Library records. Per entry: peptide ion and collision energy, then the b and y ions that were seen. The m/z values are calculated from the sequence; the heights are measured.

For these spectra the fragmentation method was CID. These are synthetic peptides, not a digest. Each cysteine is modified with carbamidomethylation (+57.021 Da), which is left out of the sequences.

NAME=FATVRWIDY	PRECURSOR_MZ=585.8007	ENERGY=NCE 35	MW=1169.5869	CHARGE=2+
#m/e	INTENSITY [%]	Ion
182.081	13	y1
219.113	15	b2
297.108	54	y2
320.160	6	b3
410.192	4	y3
419.229	4	b4
437.750	4	b7²⁺
476.748	11	y7²⁺
495.264	46	b8²⁺
575.330	11	b5
596.271	6	y4
752.373	22	y5
761.409	13	b6
851.441	11	y6
874.493	100	b7
952.489	44	y7
989.520	39	b8
1023.526	4	y8

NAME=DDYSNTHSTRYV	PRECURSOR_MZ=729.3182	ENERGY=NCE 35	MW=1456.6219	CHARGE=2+
#m/e	INTENSITY [%]	Ion
281.150	2	y2
381.698	3	y6²⁺
394.124	4	b3
432.222	2	y7²⁺
437.251	8	y3
481.157	4	b4
489.244	5	y8²⁺
532.760	16	y9²⁺
538.298	16	y4
589.247	45	b10²⁺
595.199	1	b5
614.291	100	y10²⁺
625.330	43	y5
670.779	37	b11²⁺
671.805	27	y11²⁺
696.247	8	b6
762.389	28	y6
833.306	14	b7
863.437	15	y7
920.338	8	b8
977.480	11	y8
1021.386	3	b9
1064.512	10	y9
1177.487	3	b10

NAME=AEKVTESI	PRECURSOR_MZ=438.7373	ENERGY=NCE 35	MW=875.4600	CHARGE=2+
#m/e	INTENSITY [%]	Ion
132.102	15	y1
201.087	48	b2
214.629	2	b4²⁺
219.134	65	y2
329.182	17	b3
338.697	1	y6²⁺
348.177	18	y3
373.190	27	b7²⁺
403.219	9	y7²⁺
428.250	22	b4
449.224	9	y4
529.298	31	b5
548.293	27	y5
658.341	76	b6
676.388	100	y6
745.373	68	b7
805.430	4	y7

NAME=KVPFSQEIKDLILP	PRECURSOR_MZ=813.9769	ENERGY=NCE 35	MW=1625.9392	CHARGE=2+
#m/e	INTENSITY [%]	Ion
342.239	2	y3
455.323	2	y4
470.789	4	y8²⁺
472.292	2	b4
529.306	1	b9²⁺
586.819	2	b10²⁺
643.361	8	b11²⁺
687.382	3	b6
698.445	4	y6
699.903	24	b12²⁺
700.395	16	y12²⁺
749.929	2	y13²⁺
756.445	100	b13²⁺
929.509	14	b8
1057.604	4	b9
1155.662	2	y10
1172.631	7	b10
1285.715	13	b11
1398.799	9	b12
1399.783	8	y12
1511.883	1	b13

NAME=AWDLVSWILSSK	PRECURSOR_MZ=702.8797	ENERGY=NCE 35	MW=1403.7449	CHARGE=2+
#m/e	INTENSITY [%]	Ion
234.145	7	y2
258.124	10	b2
321.177	52	y3
373.151	26	b3
434.261	27	y4
486.235	20	b4
547.345	16	y5
574.322	2	y10²⁺
585.303	46	b5
667.361	3	y11²⁺
672.335	19	b6
733.424	30	y6
820.456	100	y7
858.414	7	b7
919.525	46	y8
971.499	21	b8
1032.609	14	y9
1084.583	66	b9
1147.636	33	y10
1171.615	10	b10
1258.647	1	b11

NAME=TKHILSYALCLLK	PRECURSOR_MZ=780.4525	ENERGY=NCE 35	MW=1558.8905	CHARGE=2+
#m/e	INTENSITY [%]	Ion
230.150	1	b2
367.209	3	b3
373.281	1	y3
480.293	12	b4
533.312	9	y4
593.377	13	b5
594.316	6	b10²⁺
646.396	6	y5
650.858	4	b11²⁺
665.881	100	y11²⁺
680.409	6	b6
707.400	15	b12²⁺
717.433	10	y6
729.929	3	y12²⁺
843.472	4	b7
880.496	13	y7
914.509	4	b8
967.528	34	y8
1027.594	6	b9
1080.612	55	y9
1187.624	3	b10
1193.696	27	y10
1300.708	4	b11
1330.755	18	y11
1413.792	3	b12

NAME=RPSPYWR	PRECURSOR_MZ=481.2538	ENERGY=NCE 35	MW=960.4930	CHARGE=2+
#m/e	INTENSITY [%]	Ion
175.119	25	y1
254.161	12	b2
311.161	6	y4²⁺
341.193	6	b3
361.198	4	y2
394.198	2	b6²⁺
403.203	15	y6²⁺
524.262	2	y3
601.309	48	b5
621.314	21	y4
708.346	19	y5
787.389	50	b6
805.399	100	y6

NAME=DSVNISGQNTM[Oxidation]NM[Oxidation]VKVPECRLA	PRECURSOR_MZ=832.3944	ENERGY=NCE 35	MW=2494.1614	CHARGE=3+
#m/e	INTENSITY [%]	Ion
416.178	3	b4
486.768	2	y8²⁺
519.271	1	y4
529.262	8	b5
609.820	1	y10²⁺
616.294	3	b6
648.313	1	y5
666.842	4	y11²⁺
740.359	3	y12²⁺
745.366	14	y6
790.883	4	y13²⁺
801.374	5	b8
844.435	3	y7
847.905	7	y14²⁺
875.909	8	b16²⁺
911.934	4	y15²⁺
915.417	1	b9
940.445	32	y16²⁺
983.961	100	y17²⁺
988.956	1	b18²⁺
1016.464	2	b10
1040.503	17	y18²⁺
1068.972	3	b19²⁺
1097.524	19	y19²⁺

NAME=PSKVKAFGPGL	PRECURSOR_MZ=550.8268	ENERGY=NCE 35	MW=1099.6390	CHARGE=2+
#m/e	INTENSITY [%]	Ion
185.092	7	b2
286.176	39	y3
313.187	28	b3
343.198	43	y4
379.732	2	b7²⁺
394.737	24	y8²⁺
408.242	4	b8²⁺
412.255	56	b4
456.769	22	b9²⁺
458.784	61	y9²⁺
485.279	89	b10²⁺
490.266	24	y5
502.300	52	y10²⁺
540.350	17	b5
561.303	17	y6
611.388	11	b6
689.398	80	y7
758.456	41	b7
788.466	100	y8
815.477	26	b8
916.561	37	y9
1003.594	11	y10